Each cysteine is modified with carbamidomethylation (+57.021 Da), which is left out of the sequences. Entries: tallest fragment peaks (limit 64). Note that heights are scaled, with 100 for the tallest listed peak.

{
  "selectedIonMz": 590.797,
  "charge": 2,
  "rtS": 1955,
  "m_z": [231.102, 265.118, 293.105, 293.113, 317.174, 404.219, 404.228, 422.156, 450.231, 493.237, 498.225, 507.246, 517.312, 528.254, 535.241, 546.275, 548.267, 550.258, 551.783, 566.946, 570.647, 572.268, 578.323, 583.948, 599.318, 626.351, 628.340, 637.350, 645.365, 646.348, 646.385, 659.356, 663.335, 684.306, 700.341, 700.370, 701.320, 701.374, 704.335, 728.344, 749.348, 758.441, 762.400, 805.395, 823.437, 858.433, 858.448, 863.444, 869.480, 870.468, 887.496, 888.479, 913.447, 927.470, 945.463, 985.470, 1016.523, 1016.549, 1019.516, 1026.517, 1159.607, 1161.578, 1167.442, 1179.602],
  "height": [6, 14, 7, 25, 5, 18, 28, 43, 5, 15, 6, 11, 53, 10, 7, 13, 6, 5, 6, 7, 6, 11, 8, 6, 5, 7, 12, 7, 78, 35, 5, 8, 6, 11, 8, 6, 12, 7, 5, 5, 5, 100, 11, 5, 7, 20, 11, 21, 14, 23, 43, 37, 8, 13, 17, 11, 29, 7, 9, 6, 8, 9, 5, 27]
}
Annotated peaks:
m/z 758.441: y7
m/z 645.365: y6
m/z 517.312: y5
m/z 422.156: b3
m/z 887.496: y8
m/z 404.228: y4
m/z 1179.602: parent
m/z 293.113: b2
m/z 870.468: y8-NH3
m/z 265.118: a2
m/z 869.480: y8-H2O
m/z 628.340: y6-NH3
m/z 507.246: a4
m/z 535.241: b4
m/z 1016.549: y9
Putative peptide: YQ(deam)ELQITAGR selected as M+1
Assignment confidence: fairly confident
Alternatives: -
Share of listed intensity explained: 49%
Precursor neutral mass: 1179.579 Da (M+1 peak)
Stretches of unproven order: T7-R10

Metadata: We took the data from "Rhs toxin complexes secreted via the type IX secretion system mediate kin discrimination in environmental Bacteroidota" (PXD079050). Taxon: Chryseobacterium nematophagum. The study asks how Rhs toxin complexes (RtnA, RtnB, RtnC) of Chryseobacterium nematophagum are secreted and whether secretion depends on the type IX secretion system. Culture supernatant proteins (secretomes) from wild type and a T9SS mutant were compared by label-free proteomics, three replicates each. Recorded for this sample: material: culture supernatant (secreted proteins); genotype: wild type; time: overnight culture; extract: TCA precipitation. Protease used: trypsin. Tandem mass spectra were obtained on timsTOF HT.